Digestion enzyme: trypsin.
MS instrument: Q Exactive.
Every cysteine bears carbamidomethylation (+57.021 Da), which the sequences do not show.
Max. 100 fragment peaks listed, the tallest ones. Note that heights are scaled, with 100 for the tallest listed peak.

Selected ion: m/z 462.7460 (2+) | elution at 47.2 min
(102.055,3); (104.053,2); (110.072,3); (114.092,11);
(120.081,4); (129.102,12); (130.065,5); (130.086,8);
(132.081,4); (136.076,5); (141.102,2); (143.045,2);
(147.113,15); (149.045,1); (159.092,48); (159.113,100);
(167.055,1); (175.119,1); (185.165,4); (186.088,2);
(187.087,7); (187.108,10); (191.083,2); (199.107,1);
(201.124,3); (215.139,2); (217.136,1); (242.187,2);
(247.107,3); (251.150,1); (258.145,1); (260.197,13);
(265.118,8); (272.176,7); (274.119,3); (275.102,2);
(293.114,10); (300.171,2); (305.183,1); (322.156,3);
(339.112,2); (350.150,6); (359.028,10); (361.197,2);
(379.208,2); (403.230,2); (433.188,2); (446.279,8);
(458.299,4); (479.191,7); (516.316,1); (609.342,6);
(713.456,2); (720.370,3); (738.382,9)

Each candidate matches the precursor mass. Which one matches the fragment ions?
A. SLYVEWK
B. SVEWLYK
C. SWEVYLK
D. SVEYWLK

Option: D; peptide: SVEYWLK.

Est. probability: 0.99
Assigned peaks: 102.055 [imm. E]; 129.102 [y1-H2O]; 130.086 [y1-NH3]; 136.076 [imm. Y]; 147.113 [y1]; 159.092 [imm. W]; 159.113 [a2]; 187.108 [b2]; 242.187 [y2-H2O]; 260.197 [y2]; 265.118 [internal EY-CO]; 272.176 [internal WL-CO]; 275.102 [internal EY-H2O]; 293.114 [internal EY]; 300.171 [internal WL]; 322.156 [internal YW-CO]; 350.150 [internal YW]; 446.279 [y3]; 479.191 [internal EYW]; 609.342 [y4]; 720.370 [y5-H2O]; 738.382 [y5]